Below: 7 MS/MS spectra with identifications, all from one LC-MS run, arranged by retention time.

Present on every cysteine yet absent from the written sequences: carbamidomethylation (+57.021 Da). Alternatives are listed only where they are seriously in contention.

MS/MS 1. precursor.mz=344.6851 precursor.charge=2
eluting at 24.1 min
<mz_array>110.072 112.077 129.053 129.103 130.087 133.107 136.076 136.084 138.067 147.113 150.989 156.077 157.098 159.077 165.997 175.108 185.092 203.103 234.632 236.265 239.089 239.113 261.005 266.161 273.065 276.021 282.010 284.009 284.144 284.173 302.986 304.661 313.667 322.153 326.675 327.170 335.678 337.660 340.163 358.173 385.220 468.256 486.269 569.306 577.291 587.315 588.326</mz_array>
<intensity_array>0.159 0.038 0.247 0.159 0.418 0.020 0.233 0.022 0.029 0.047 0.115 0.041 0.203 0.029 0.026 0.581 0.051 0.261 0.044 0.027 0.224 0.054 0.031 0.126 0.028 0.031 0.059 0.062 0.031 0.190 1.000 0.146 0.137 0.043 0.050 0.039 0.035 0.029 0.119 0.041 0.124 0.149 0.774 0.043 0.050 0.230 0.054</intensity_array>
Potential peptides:
1. TTTTHK | very strong, 99%
Calculated monoisotopic mass: 687.3552 Da
Precursor error: +0.7 ppm
Measured neutral mass: 687.356 Da
Order not fixed by the main ion series: none
Fragment annotation: 486.27 = y4, 175.11 = a2, 130.09 = y1-NH3, 203.10 = b2, 587.32 = y5, 284.17 = y2, 110.07 = immonium H, 129.10 = y1-H2O, 468.26 = y4-H2O, 266.16 = y2-H2O, 385.22 = y3, 340.16 = int(TTH), 239.11 = int(TH), 185.09 = b2-H2O, 147.11 = y1, 234.63 = y4-H2O²⁺, 322.15 = int(TTH-H2O), 569.31 = y5-H2O, 335.68 = precursor-H2O²⁺

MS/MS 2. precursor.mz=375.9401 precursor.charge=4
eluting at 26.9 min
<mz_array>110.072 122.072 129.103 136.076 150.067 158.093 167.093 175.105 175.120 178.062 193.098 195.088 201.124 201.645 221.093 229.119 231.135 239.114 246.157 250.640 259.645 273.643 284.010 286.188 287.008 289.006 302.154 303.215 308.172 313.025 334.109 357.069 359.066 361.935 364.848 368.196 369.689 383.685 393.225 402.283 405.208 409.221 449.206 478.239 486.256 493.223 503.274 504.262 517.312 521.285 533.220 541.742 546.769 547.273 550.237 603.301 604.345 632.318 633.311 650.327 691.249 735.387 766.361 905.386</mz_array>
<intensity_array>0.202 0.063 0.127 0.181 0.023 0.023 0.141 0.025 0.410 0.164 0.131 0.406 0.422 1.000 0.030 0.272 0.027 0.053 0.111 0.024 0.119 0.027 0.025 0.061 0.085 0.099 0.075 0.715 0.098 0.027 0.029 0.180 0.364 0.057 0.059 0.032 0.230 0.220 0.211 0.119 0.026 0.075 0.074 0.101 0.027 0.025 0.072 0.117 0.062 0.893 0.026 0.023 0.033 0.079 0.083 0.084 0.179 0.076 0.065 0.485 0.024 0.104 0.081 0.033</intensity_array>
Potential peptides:
1. GHLTHGYMSDVKR | very strong, 99%
Calculated monoisotopic mass: 1499.7303 Da
Precursor error: +0.6 ppm
Organism: Homo sapiens
Measured neutral mass: 1499.731 Da
Order not fixed by the main ion series: G1-H2
Fragment annotation: 201.65 = y3²⁺, 303.22 = y2, 175.12 = y1, 195.09 = b2, 383.69 = b7²⁺, 110.07 = immonium H, 136.08 = immonium Y, 604.35 = y5, 167.09 = a2, 193.10 = int(GY-CO), 402.28 = y3, 735.39 = y6, 478.24 = y8²⁺, 308.17 = b3, 603.30 = b6, 550.24 = b10²⁺, 766.36 = b7, 409.22 = b4, 302.15 = b6²⁺, 449.21 = b8²⁺, 517.31 = y4, 286.19 = y2-NH3, 364.85 = y9³⁺, 239.11 = int(TH), 546.77 = y9²⁺, 368.20 = y6²⁺, 221.09 = int(GY), 334.11 = int(MSD), 273.64 = b5²⁺, 158.09 = y1-NH3

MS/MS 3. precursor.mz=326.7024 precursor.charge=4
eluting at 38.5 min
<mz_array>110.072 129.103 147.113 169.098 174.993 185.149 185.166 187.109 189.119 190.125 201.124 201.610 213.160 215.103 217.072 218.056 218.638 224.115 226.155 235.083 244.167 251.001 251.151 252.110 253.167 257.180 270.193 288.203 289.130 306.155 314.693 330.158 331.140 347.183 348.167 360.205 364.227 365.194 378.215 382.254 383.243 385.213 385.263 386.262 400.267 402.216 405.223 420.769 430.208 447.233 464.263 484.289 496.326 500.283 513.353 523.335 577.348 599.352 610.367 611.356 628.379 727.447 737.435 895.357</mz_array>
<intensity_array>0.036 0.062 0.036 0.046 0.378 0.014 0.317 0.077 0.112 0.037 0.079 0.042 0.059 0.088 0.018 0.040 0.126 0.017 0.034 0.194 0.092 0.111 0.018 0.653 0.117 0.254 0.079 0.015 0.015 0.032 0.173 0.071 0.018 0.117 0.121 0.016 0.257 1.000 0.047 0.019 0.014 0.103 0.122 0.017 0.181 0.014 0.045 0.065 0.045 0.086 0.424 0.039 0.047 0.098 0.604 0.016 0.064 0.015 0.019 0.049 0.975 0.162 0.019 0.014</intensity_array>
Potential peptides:
1. NHLVLVDLRPK | very strong, 99%
Calculated monoisotopic mass: 1302.7772 Da
Precursor error: +2.5 ppm
Organism: Homo sapiens
Measured neutral mass: 1302.780 Da
Order not fixed by the main ion series: N1-H2
Fragment annotation: 365.19 = b3, 628.38 = y5, 252.11 = b2, 513.35 = y4, 464.26 = b4, 185.17 = int(LV-CO), 364.23 = y6²⁺, 257.18 = y4²⁺, 235.08 = b2-NH3, 400.27 = y3, 314.69 = y5²⁺, 727.45 = y6, 348.17 = b3-NH3, 347.18 = b3-H2O, 244.17 = y2, 215.10 = int(VD), 447.23 = b4-NH3, 270.19 = int(LR), 187.11 = int(VD-CO), 420.77 = y7²⁺, 577.35 = b5, 129.10 = y1-H2O, 213.16 = int(LV), 611.36 = y5-NH3, 496.33 = y4-NH3, 484.29 = int(VDLR), 147.11 = y1, 110.07 = immonium H, 226.16 = y2-H2O, 610.37 = y5-H2O, 382.25 = y3-H2O, 251.15 = int(HL), 224.12 = a2, 383.24 = y3-NH3

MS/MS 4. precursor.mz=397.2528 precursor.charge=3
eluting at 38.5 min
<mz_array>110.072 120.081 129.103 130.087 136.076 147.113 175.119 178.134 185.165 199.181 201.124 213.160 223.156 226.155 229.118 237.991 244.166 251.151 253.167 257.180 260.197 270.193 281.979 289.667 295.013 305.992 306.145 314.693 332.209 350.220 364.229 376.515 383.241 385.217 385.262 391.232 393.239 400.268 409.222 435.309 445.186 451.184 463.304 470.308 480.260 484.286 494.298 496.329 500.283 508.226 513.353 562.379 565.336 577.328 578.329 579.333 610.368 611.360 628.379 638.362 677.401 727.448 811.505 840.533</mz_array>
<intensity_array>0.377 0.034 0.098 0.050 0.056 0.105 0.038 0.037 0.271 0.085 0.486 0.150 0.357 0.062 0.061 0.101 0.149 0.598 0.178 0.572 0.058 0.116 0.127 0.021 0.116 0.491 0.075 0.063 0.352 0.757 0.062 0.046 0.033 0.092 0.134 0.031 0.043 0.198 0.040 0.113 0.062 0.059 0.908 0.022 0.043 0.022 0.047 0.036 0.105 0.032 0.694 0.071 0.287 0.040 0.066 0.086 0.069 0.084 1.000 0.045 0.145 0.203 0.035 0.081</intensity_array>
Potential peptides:
1. HLVLVDLRPK | very strong, 99%
Calculated monoisotopic mass: 1188.7343 Da
Precursor error: +1.9 ppm
Organism: Homo sapiens
Measured neutral mass: 1188.737 Da
Order not fixed by the main ion series: H1-L2
Fragment annotation: 628.38 = y5, 463.30 = b4, 350.22 = b3, 513.35 = y4, 251.15 = b2, 257.18 = y4²⁺, 201.12 = int(DL-CO), 110.07 = immonium H, 223.16 = a2, 332.21 = b3-H2O, 185.17 = int(LV-CO), 727.45 = y6, 400.27 = y3, 213.16 = int(LV), 244.17 = y2, 677.40 = b6, 270.19 = int(LR), 435.31 = a4, 147.11 = y1, 129.10 = y1-H2O, 385.22 = int(DLR), 840.53 = y7, 562.38 = b5, 610.37 = y5-H2O, 314.69 = y5²⁺, 364.23 = y6²⁺, 226.16 = y2-H2O, 229.12 = int(DL), 130.09 = y1-NH3, 496.33 = y4-NH3, 383.24 = y3-NH3, 484.29 = int(VDLR), 470.31 = y8²⁺

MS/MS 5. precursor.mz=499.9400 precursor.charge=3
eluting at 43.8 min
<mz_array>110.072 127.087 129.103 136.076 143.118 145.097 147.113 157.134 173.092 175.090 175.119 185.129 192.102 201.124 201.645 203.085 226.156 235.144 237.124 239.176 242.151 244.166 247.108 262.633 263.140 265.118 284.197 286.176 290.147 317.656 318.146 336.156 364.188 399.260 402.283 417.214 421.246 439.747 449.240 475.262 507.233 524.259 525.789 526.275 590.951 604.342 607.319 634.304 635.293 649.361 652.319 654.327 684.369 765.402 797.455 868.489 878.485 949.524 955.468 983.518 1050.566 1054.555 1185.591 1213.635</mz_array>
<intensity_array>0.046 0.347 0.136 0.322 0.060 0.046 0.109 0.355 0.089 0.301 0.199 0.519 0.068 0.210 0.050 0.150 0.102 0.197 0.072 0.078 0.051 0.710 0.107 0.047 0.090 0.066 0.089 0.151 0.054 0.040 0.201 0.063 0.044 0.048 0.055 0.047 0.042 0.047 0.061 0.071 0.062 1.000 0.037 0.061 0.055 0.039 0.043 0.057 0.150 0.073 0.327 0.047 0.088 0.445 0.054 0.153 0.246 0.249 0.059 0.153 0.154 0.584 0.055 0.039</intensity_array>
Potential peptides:
1. LAVYTALLQPHDR at M+1 | strong, 90%
Calculated monoisotopic mass: 1495.8147 Da
Organism: Homo sapiens
Measured neutral mass: 1496.798 Da (M+1 peak)
Order not fixed by the main ion series: L1-A2, P10-H11
Fragment annotation: 524.26 = y4, 185.13 = b2, 765.40 = y6, 157.13 = a2, 652.32 = y5, 136.08 = immonium Y, 949.52 = y8, 878.49 = y7, 318.15 = y5-NH3²⁺, 175.12 = y1, 235.14 = int(VY-CO), 1050.57 = y9, 286.18 = int(TAL), 635.29 = y5-NH3, 247.11 = int(YT-H2O), 263.14 = int(VY), 284.20 = b3, 173.09 = int(TA), 237.12 = int(YT-CO), 475.26 = y8²⁺, 265.12 = int(YT), 336.16 = int(YTA), 507.23 = y4-NH3, 449.24 = int(YTAL), 634.30 = y5-H2O, 290.15 = y2, 242.15 = int(LQ), 399.26 = int(TALL), 439.75 = y7²⁺, 262.63 = y4²⁺, 110.07 = immonium H, 145.10 = int(TA-CO), 364.19 = int(VYT), 607.32 = y10²⁺, 317.66 = y5-H2O²⁺, 1213.64 = y10, 604.34 = b11²⁺, 525.79 = y9²⁺

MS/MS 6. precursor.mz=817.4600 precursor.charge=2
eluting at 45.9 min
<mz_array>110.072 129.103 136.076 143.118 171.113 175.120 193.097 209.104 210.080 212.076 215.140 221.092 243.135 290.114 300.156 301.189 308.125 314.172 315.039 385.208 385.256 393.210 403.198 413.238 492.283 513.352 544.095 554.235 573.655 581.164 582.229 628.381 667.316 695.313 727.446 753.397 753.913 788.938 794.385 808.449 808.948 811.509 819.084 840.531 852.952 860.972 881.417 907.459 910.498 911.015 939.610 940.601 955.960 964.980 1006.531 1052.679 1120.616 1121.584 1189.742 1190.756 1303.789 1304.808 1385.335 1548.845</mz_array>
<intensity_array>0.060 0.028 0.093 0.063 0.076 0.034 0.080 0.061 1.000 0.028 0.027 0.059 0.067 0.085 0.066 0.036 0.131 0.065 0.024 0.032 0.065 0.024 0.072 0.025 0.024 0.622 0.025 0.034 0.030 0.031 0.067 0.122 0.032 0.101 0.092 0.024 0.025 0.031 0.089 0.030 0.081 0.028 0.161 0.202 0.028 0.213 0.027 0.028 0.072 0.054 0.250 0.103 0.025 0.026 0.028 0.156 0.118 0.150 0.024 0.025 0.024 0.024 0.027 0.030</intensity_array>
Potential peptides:
1. GGTDNHLVLVDLRPK | very strong, 99%
Calculated monoisotopic mass: 1632.8948 Da
Precursor error: +6.5 ppm
Organism: Homo sapiens
Measured neutral mass: 1632.905 Da
Order not fixed by the main ion series: G2-D4, L12-K15
Fragment annotation: 513.35 = y4, 939.61 = y8, 840.53 = y7, 1052.68 = y9, 628.38 = y5, 695.31 = b7, 727.45 = y6, 794.39 = b8, 808.95 = precursor-NH3²⁺, 582.23 = b6, 110.07 = immonium H, 554.24 = a6, 667.32 = a7, 788.94 = y14²⁺, 808.45 = precursor-H2O²⁺, 129.10 = y1-H2O, 907.46 = b9, 1006.53 = b10, 1303.79 = y11, 1189.74 = y10

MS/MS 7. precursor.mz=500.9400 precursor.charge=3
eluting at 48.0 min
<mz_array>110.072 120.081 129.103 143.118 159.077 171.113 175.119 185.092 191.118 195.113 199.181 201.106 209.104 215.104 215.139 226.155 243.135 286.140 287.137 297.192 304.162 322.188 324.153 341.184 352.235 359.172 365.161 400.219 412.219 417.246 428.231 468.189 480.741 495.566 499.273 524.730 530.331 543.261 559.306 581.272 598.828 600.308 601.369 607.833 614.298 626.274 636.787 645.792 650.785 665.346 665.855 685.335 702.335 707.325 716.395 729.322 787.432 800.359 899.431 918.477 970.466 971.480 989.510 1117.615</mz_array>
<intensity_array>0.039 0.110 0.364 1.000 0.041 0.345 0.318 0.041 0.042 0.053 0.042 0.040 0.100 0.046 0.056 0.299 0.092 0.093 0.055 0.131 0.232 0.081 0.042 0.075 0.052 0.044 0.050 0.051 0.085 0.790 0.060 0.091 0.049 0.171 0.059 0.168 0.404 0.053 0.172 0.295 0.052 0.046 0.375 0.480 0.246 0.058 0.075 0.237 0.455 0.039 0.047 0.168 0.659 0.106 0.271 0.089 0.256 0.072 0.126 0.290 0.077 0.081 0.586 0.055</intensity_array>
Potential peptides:
1. [+42.0106]-KNARAMADALLER | very strong, 99%
Calculated monoisotopic mass: 1499.7878 Da
Precursor error: +6.9 ppm
Organism: Homo sapiens
Measured neutral mass: 1499.798 Da
Order not fixed by the main ion series: N2-R4
Fragment annotation: 143.12 = a1, 417.25 = y3, 989.51 = y9, 530.33 = y4, 601.37 = y5, 171.11 = b1, 175.12 = y1, 918.48 = y8, 716.40 = y6, 787.43 = y7, 304.16 = y2, 243.14 = int(LE), 971.48 = b9, 215.14 = int(LE-CO), 287.14 = y2-NH3, 400.22 = y3-NH3, 665.86 = y12²⁺

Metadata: Sample source (organism): Homo sapiens. Ion dissociation was performed by HCD.